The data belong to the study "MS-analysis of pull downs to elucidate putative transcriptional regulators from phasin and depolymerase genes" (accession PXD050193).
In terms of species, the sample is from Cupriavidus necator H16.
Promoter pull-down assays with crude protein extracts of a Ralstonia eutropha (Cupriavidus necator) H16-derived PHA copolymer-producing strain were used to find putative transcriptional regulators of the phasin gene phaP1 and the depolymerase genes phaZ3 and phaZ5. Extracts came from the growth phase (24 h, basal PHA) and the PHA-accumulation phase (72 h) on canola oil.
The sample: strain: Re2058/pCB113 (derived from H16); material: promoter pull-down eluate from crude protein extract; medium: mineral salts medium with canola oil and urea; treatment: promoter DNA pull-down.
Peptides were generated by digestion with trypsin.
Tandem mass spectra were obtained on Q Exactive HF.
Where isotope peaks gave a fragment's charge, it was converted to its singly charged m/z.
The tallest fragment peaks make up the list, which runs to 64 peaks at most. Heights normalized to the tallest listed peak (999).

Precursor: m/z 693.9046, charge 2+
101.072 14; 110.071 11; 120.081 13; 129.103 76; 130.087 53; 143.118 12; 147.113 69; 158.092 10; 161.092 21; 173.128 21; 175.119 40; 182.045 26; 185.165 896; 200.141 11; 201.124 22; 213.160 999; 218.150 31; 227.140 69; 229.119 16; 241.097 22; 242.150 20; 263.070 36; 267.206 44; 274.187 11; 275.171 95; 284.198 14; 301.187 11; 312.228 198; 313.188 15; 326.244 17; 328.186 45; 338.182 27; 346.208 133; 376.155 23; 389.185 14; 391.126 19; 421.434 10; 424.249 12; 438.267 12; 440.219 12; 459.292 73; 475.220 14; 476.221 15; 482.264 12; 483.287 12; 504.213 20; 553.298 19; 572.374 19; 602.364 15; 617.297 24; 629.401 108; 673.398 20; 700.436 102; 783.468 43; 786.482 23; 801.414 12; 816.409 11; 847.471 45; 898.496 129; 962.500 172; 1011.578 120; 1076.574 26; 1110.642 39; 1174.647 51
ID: VLVLDM[Oxidation]AGLLAGAK (99%)
PTMs: oxidation on M6; Molecular formula: C62H111N15O18S; Monoisotopic mass: 1385.7952 Da; Error: -0.4 ppm; Explained intensity: 85%; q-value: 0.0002; Order not fixed by the main ion series: V1-L2
Assigned peaks:
y1-H2O	129.103
y1-NH3	130.087
y1	147.113
a2	185.165
y2-H2O	200.141
y2-NH3	201.124
b2	213.160
y2	218.150
internal-LD	229.119
internal-AGL	242.150
internal-DM[Oxidation]	263.070
y3	275.171
internal-GLL	284.198
b3	312.228
internal-LAGA	313.188
internal-LVL	326.244
internal-VLD	328.186
y4	346.208
internal-LDM[Oxidation]	376.155
internal-M[Oxidation]AGL	389.185
internal-DM[Oxidation]AG	391.126
y5	459.292
internal-VLDM[Oxidation]	475.220
y6	572.374
y7	629.401
y8	700.436
y9-CH4SO	783.468
y9	847.471
y10-CH4SO	898.496
y10	962.500
y11-CH4SO	1011.578
y12	1174.647